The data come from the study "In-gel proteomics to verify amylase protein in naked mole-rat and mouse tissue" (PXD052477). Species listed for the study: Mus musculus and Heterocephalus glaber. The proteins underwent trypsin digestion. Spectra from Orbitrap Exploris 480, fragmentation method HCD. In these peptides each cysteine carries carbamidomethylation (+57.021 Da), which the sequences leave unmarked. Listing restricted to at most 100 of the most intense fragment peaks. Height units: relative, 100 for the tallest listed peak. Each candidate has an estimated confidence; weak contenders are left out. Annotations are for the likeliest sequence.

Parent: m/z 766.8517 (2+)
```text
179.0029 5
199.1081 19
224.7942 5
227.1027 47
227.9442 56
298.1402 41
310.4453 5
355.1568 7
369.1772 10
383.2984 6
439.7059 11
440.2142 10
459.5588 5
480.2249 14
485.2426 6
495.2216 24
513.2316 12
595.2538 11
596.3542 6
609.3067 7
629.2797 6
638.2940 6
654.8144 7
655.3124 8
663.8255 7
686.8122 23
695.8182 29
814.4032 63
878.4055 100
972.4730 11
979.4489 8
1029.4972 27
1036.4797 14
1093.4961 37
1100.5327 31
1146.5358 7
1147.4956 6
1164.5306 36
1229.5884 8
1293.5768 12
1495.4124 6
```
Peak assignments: 480.2249 (y4) | 595.2538 (y5) | 878.4055 (y8) | 439.7059 (y8^2) | 979.4489 (y9) | 1036.4797 (y10) | 1093.4961 (y11) | 1164.5306 (y12) | 1293.5768 (y13) | 695.8182 (y14^2) | 369.1772 (b4) | 440.2142 (b5) | 655.3124 (b8) | 814.4032 (y8-64) | 972.4730 (y10-64) | 1029.4972 (y11-64) | 1100.5327 (y12-64) | 686.8122 (y14-18^2) | 199.1081 (int TP) | 227.1027 (int PE) | 298.1402 (int APE) | 513.2316 (int PEAGGT)
Top hit: AAPEAGGTPSVDAM(+15.99)SR (prob. 0.90)
PTMs: oxidation on M14
Mass error: -3.1 ppm
Intensity explained: 75%
Bond coverage: 9 of 15
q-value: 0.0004
Protein's organism: Heterocephalus glaber
Neutral mass: 1531.689 Da